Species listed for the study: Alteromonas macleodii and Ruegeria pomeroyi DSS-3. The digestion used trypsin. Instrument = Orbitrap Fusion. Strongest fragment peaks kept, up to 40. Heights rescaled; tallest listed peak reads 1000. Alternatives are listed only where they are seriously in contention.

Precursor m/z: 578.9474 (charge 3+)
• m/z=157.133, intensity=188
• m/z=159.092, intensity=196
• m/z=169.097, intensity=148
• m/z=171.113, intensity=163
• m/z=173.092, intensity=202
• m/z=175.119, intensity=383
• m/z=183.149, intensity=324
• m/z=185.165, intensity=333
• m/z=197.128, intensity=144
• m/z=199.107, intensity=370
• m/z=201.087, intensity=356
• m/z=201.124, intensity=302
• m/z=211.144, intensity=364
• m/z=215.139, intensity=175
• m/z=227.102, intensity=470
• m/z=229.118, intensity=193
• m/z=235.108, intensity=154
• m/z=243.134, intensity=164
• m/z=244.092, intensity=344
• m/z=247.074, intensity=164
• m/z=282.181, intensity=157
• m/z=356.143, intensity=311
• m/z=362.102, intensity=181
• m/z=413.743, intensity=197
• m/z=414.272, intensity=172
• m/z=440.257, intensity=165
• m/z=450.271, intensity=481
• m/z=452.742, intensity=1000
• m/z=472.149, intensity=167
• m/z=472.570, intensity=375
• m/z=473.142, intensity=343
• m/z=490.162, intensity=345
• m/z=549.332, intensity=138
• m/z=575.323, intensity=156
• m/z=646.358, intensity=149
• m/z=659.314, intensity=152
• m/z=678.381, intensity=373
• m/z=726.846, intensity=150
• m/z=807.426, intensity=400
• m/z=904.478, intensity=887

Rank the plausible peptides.
QDMDIEVPEEVFGVK (prob. 99%)

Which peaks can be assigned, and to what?
244.092  b2
356.143  int PEE
362.102  int DMD
450.271  y4
452.742  y8 2+
472.149  b4-H2O
490.162  b4
678.381  y6
807.426  y7
904.478  y8

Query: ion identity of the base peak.
Assignment for m/z 452.742: y8 2+, i.e. the last 8 residues (PEEVFGVK), charge 2+.